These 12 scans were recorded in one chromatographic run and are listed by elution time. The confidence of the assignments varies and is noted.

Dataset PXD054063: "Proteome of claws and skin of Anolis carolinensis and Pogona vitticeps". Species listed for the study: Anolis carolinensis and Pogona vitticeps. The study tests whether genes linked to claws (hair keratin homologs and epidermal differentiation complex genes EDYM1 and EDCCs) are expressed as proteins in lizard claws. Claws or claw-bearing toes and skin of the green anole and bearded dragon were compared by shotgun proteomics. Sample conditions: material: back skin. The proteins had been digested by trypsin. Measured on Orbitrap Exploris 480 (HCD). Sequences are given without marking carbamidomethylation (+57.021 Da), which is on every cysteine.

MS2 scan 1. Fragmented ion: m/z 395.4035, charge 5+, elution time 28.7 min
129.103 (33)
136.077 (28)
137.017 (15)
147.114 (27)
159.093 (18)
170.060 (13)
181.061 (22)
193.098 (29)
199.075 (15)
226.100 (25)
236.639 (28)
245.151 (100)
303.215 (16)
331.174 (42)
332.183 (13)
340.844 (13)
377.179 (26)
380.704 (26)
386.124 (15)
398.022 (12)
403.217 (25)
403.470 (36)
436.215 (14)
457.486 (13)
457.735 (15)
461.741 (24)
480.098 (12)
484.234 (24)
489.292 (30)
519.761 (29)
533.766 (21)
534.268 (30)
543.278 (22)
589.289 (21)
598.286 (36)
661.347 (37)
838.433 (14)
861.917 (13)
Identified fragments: {"y1 +K": 147.114, "y2 +R": 303.215, "y3 +W": 489.292, "y3(2+)": 245.151, "y5 +GD": 661.347, "y5(2+)": 331.174, "y6(2+) +V": 380.704, "y1-H2O": 129.103, "y3-NH3(2+)": 236.639, "b8-H2O(2+)": 484.234, "b9-H2O(2+)": 533.766, "b10-H2O(2+)": 598.286, "immonium W": 159.093}
Assignment: EDTEKERPVEVGDWRK
Estimated probability: 90%
Other candidates: none close
Elemental formula: C84H133N25O30
Calculated mass: 1971.9650 Da
Precursor mass error: +8.1 ppm
Explained intensity: 47%

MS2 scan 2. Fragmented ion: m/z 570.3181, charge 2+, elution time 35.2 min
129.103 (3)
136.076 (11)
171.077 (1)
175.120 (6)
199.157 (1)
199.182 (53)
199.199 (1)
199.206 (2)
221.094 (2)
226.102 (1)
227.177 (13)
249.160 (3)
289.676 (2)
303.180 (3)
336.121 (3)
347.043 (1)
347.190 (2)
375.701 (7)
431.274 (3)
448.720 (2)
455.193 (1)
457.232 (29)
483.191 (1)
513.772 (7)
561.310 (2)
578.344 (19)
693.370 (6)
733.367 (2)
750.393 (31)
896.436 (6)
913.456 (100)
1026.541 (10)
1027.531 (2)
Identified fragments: {"y1 +R": 175.120, "y2 +Q": 303.180, "y3 +K": 431.274, "y4 +F": 578.344, "y4(2+)": 289.676, "y5 +D": 693.370, "y5(2+)": 347.190, "y6 +G": 750.393, "y6(2+)": 375.701, "y7 +Y": 913.456, "y7(2+)": 457.232, "y8 +I": 1026.541, "y8(2+)": 513.772, "b2 +II": 227.177, "y6-NH3": 733.367, "y7-NH3": 896.436, "y7-NH3(2+)": 448.720, "a2": 199.182, "p-H2O(2+)": 561.310, "int. YG": 221.094, "int. YGD": 336.121, "int. YGDF": 483.191, "immonium Y": 136.076}
Assignment: IIYGDFKQR
Estimated probability: 50%
Other candidates: ILYGDFKQR (50%)

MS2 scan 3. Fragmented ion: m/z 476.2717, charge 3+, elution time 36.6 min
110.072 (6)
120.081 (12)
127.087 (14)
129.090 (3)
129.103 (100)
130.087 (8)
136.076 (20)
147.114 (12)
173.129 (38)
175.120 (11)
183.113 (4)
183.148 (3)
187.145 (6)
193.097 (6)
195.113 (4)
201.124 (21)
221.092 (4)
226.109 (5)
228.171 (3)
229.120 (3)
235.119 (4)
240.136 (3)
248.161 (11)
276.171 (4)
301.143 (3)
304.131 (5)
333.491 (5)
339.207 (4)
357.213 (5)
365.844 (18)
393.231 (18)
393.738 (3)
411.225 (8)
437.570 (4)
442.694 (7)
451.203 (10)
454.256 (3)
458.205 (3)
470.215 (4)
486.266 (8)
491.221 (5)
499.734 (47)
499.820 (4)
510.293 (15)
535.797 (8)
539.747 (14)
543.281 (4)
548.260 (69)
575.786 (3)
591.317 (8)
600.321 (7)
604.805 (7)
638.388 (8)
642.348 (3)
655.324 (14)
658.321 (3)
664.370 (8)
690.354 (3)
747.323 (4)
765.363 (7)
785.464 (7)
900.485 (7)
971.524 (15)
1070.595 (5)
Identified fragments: {"y1 +K": 147.114, "y2 +T": 248.161, "y3 +Y": 411.225, "y4 +V": 510.293, "y5 +K": 638.388, "y6 +F": 785.464, "y6(2+)": 393.231, "y7 +D": 900.485, "y8 +A": 971.524, "y8(2+)": 486.266, "y9 +V": 1070.595, "y9(2+)": 535.797, "y10(2+) +E": 600.321, "y11(2+) +K": 664.370, "b2 +VK": 228.171, "b3 +E": 357.213, "b6 +VAD": 642.348, "y1-H2O": 129.103, "y1-NH3": 130.087, "y10-H2O(2+)": 591.317, "b3-H2O": 339.207, "immonium F": 120.081, "immonium Y": 136.076}
Assignment: VKEVADFKVYTK
Estimated probability: 99%
Other candidates: none close
Elemental formula: C67H107N15O19
Calculated mass: 1425.7868 Da
Precursor mass error: +4.6 ppm
Explained intensity: 43%
Protein: Filamin-C isoform X1 (FLNC, A0ABM5GLI9)

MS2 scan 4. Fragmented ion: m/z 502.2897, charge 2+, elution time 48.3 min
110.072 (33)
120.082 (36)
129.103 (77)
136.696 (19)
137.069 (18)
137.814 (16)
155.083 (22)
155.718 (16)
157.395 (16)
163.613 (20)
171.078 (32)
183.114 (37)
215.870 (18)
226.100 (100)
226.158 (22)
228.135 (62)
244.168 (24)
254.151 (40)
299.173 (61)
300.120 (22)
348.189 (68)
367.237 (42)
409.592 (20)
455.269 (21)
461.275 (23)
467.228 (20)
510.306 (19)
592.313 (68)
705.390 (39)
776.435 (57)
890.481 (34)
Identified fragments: {"y3 +SNK": 348.189, "y4 +I": 461.275, "y5 +M": 592.313, "y6 +L": 705.390, "y7 +A": 776.435, "y8 +N": 890.481, "b2 +LN": 228.135, "b3 +A": 299.173, "y1-H2O": 129.103}
Assignment: LNALMISNK
Estimated probability: 90%
Other candidates: none close
Elemental formula: C43H78N12O13S
Calculated mass: 1002.5532 Da
Precursor mass error: +11.6 ppm
Explained intensity: 44%
Protein: Nebulin isoform X1 (NEB, A0ABM5F1Q5)

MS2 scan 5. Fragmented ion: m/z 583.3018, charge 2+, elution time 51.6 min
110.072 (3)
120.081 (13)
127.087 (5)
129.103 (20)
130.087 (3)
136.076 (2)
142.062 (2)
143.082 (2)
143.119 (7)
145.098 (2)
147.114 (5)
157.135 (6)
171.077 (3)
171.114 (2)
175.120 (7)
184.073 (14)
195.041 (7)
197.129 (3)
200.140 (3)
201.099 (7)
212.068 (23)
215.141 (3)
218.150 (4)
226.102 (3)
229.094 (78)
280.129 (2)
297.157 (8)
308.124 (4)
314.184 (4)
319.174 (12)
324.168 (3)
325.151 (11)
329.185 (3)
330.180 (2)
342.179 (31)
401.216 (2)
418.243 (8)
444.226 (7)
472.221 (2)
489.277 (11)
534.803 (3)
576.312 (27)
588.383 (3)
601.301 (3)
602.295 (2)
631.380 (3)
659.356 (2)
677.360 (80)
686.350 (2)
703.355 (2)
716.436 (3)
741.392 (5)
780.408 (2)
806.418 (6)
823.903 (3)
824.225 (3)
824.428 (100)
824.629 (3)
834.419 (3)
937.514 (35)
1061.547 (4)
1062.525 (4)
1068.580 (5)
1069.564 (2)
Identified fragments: {"y1 +R": 175.120, "y3 +GS": 319.174, "y4 +V": 418.243, "y5 +A": 489.277, "y6 +S": 576.312, "y7 +T": 677.360, "y8 +F": 824.428, "y9 +L": 937.514, "b2 +NN": 229.094, "b3 +L": 342.179, "y4-NH3": 401.216, "y7-H2O": 659.356, "y7-H2O(2+)": 330.180, "y8-H2O": 806.418, "b2-NH3": 212.068, "b3-H2O": 324.168, "b3-NH3": 325.151, "b4-NH3": 472.221, "a2": 201.099, "a3": 314.184, "int. AV-CO": 143.119, "int. AV": 171.114, "immonium F": 120.081}
Assignment: NNLFTSAVGSR
Estimated probability: 99%
Other candidates: none close
Elemental formula: C49H80N16O17
Calculated mass: 1164.5887 Da
Precursor mass error: +0.3 ppm
Explained intensity: 74%
Protein: Collagen alpha-3(VI) chain isoform X2 (COL6A3, A0A6J0UD58)

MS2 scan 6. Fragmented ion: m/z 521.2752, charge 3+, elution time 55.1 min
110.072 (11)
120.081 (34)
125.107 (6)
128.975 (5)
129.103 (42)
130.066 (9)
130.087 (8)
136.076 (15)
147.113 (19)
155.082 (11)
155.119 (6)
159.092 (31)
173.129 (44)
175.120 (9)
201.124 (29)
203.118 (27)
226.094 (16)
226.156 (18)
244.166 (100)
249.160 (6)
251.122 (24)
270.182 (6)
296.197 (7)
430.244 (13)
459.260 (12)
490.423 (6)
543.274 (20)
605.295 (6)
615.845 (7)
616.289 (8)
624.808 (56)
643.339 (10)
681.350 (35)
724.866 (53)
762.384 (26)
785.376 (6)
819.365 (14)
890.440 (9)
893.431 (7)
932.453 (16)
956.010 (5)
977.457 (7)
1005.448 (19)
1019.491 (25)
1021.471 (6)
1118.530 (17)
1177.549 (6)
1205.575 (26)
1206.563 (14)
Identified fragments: {"y1 +K": 147.113, "y2 +P": 244.166, "y3 +W": 430.244, "y9(2+)": 543.274, "y10(2+) +Y": 624.808, "y11(2+) +I": 681.350, "y12(2+) +S": 724.866, "b2 +LS": 201.124, "y1-H2O": 129.103, "y1-NH3": 130.087, "y2-H2O": 226.156, "y10-NH3(2+)": 616.289, "b3-H2O": 296.197, "b4-H2O": 459.260, "a2": 173.129, "immonium Y": 136.076, "immonium W": 159.092}
Assignment: LSIYGRSPEEWPK
Estimated probability: 99%
Other candidates: none close
Elemental formula: C72H108N18O21
Calculated mass: 1560.7936 Da
Precursor mass error: +6.5 ppm
Explained intensity: 56%

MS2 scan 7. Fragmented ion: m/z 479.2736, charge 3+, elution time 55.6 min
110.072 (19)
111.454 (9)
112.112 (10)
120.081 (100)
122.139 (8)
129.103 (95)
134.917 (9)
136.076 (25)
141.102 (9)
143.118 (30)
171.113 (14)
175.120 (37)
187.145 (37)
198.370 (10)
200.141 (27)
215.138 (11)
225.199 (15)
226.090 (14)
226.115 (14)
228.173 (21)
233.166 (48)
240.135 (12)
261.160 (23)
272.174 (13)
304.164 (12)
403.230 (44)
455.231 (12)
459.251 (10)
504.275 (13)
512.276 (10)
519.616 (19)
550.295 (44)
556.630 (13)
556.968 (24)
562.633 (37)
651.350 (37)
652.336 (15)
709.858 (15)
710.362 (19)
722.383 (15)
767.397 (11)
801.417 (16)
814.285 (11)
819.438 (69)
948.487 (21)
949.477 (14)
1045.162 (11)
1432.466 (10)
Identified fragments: {"y1 +R": 175.120, "y2 +E": 304.164, "y3 +V": 403.230, "y4 +F": 550.295, "y5 +T": 651.350, "y6 +A": 722.383, "y7 +P": 819.438, "y8 +E": 948.487, "b2 +LF": 261.160, "y7-H2O": 801.417, "a2": 233.166, "int. VK": 228.173, "immonium F": 120.081}
Assignment: LFVKEPATFVER
Estimated probability: 99%
Other candidates: none close
Elemental formula: C68H106N16O18
Calculated mass: 1434.7871 Da
Precursor mass error: +8.3 ppm
Explained intensity: 44%
Protein: Titin (TTN, A0ABM5EUM0)

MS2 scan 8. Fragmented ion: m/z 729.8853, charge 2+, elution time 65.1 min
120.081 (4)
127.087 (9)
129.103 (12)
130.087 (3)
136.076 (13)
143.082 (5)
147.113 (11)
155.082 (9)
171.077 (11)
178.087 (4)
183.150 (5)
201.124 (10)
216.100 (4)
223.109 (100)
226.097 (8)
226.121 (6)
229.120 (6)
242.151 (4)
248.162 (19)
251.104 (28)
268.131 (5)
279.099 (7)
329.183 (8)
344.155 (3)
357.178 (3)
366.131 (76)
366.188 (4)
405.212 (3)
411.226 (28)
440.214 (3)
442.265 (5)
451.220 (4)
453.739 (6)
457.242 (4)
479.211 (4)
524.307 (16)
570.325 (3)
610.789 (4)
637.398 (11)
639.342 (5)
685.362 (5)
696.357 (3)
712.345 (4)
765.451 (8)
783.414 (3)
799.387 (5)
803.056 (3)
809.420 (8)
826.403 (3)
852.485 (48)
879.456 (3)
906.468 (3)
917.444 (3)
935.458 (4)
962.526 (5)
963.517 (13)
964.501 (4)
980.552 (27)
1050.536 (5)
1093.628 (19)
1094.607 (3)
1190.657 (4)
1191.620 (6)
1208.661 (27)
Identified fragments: {"y1 +K": 147.113, "y2 +T": 248.162, "y3 +Y": 411.226, "y4 +L": 524.307, "y5 +L": 637.398, "y6 +Q": 765.451, "y7 +S": 852.485, "y8 +Q": 980.552, "y9 +L": 1093.628, "y10 +D": 1208.661, "b2 +SY": 251.104, "b3 +D": 366.131, "b4 +L": 479.211, "b8": 935.458, "y1-H2O": 129.103, "y1-NH3": 130.087, "y8-H2O": 962.526, "y8-NH3": 963.517, "y10-H2O": 1190.657, "y10-NH3": 1191.620, "b8-H2O": 917.444, "a2": 223.109, "a4": 451.220, "int. DL-CO": 201.124, "int. QS": 216.100, "int. DL": 229.120, "int. LQ": 242.151, "int. YD": 279.099, "int. LQS": 329.183, "int. QSQ": 344.155, "int. DLQ": 357.178, "int. SQLL": 442.265, "int. LQSQ": 457.242, "immonium Y": 136.076}
Assignment: SYDLQSQLLYTK
Estimated probability: 99%
Other candidates: none close
Elemental formula: C66H103N15O22
Calculated mass: 1457.7402 Da
Precursor mass error: +10.8 ppm
Explained intensity: 79%
Protein: Nebulin isoform X1 (NEB, A0ABM5F1Q5)

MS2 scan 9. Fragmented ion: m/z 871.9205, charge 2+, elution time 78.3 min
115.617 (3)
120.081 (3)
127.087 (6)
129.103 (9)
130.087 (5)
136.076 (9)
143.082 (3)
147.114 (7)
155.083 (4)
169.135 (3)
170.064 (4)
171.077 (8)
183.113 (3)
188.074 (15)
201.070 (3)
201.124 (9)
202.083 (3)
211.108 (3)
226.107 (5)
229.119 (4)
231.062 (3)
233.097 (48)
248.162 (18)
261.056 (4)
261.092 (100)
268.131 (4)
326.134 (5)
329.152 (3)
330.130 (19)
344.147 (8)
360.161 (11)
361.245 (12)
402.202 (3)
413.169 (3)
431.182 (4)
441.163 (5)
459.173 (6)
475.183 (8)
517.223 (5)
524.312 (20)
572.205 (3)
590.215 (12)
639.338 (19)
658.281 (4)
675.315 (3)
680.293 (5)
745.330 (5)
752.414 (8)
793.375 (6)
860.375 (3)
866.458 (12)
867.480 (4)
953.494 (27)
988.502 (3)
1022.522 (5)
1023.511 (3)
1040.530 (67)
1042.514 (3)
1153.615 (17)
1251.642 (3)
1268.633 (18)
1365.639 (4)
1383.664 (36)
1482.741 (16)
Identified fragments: {"y1 +K": 147.114, "y2 +T": 248.162, "y3 +L": 361.245, "y4 +Y": 524.312, "y5 +D": 639.338, "y6 +I": 752.414, "y7 +N": 866.458, "y8 +S": 953.494, "y9 +S": 1040.530, "y10 +L": 1153.615, "y11 +D": 1268.633, "y12 +D": 1383.664, "y13 +V": 1482.741, "b2 +ME": 261.092, "b3 +V": 360.161, "b4 +D": 475.183, "b5 +D": 590.215, "y1-H2O": 129.103, "y1-NH3": 130.087, "y9-H2O": 1022.522, "y9-NH3": 1023.511, "y12-H2O": 1365.639, "b5-H2O": 572.205, "a2": 233.097, "int. LS-H2O": 183.113, "int. LS": 201.124, "int. SN": 202.083, "int. EV-H2O": 211.108, "int. EV": 229.119, "int. DD": 231.062, "int. EVD-H2O": 326.134, "int. VDD": 330.130, "int. EVD": 344.147, "int. LSSN": 402.202, "int. DDLS": 431.182, "int. EVDD": 459.173, "immonium Y": 136.076}
Assignment: MEVDDLSSNIDYLTK
Estimated probability: 99%
Other candidates: none close
Elemental formula: C74H119N17O29S
Calculated mass: 1741.8080 Da
Precursor mass error: +10.6 ppm
Explained intensity: 82%
Protein: Myosin heavy chain 7B (myh7b, G1KH46)

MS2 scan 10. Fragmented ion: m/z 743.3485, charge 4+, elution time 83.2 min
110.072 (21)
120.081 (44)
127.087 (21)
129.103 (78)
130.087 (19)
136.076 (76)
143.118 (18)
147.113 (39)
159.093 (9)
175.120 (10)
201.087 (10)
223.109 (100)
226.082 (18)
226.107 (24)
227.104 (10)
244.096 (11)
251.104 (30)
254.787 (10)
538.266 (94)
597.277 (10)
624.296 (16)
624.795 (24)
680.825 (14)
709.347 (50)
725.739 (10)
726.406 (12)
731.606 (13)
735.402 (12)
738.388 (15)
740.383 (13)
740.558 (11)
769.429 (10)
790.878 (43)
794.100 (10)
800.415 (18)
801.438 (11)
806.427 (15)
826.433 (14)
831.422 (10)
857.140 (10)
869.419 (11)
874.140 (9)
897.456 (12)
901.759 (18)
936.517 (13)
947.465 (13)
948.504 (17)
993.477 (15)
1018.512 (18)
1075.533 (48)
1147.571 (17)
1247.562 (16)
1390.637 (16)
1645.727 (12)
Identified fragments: {"y1 +K": 147.113, "y9": 1075.533, "y9(2+)": 538.266, "y11 +GD": 1247.562, "y11(2+)": 624.296, "y12(2+) +I": 680.825, "y13(2+) +G": 709.347, "y14(2+) +Y": 790.878, "b2 +SY": 251.104, "b6": 800.415, "b7 +F": 947.465, "b8 +A": 1018.512, "b9 +E": 1147.571, "b11 +NE": 1390.637, "y1-H2O": 129.103, "y1-NH3": 130.087, "a2": 223.109, "int. AE": 201.087, "int. EN-H2O": 226.082, "int. EN": 244.096, "immonium F": 120.081, "immonium Y": 136.076, "y11(2+)+i": 624.795}
Assignment: SYFFRVFAENEYGIGDPCETRDAVK
Estimated probability: 90%
Other candidates: none close
Elemental formula: C133H192N34O42S
Calculated mass: 2969.3654 Da
Precursor mass error: -0.2 ppm
Explained intensity: 67%
Protein: Titin (TTN, A0ABM5EUM0)

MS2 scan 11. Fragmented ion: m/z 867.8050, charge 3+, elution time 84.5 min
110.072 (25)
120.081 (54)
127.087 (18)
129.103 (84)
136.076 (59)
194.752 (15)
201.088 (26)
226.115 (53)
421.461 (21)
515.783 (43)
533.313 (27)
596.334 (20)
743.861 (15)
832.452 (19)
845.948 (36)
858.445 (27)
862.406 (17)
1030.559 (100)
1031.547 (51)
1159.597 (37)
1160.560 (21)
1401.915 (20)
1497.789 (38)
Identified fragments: {"y5": 533.313, "y8 +ADL": 832.452, "y10 +PT": 1030.559, "y10(2+)": 515.783, "y11 +E": 1159.597, "y14 +PQI": 1497.789, "b2 +EA": 201.088, "immonium F": 120.081}
Assignment: EAFSSVIIKEPQIEPTADLSGITR
Estimated probability: 90%
Other candidates: none close
Elemental formula: C115H189N29O39
Calculated mass: 2600.3697 Da
Precursor mass error: +9.0 ppm
Explained intensity: 42%
Protein: Titin (TTN, A0ABM5EUM0)

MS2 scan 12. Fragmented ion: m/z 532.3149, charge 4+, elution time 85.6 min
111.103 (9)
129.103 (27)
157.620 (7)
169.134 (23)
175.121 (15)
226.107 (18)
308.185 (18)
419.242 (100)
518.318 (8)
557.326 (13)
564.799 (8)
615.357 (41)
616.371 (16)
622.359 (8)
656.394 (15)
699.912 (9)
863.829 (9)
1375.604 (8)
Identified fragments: {"y1 +R": 175.121, "y3 +PF": 419.242, "y4 +V": 518.318, "y5 +P": 615.357, "y5(2+)": 308.185, "b5": 557.326, "b6 +V": 656.394}
Assignment: TKDLVVVEGEKLSIPVPFR
Estimated probability: 90%
Other candidates: none close
Elemental formula: C98H164N24O28
Calculated mass: 2125.2147 Da
Precursor mass error: +7.4 ppm
Explained intensity: 60%
Protein: Titin (TTN, A0ABM5EUM0)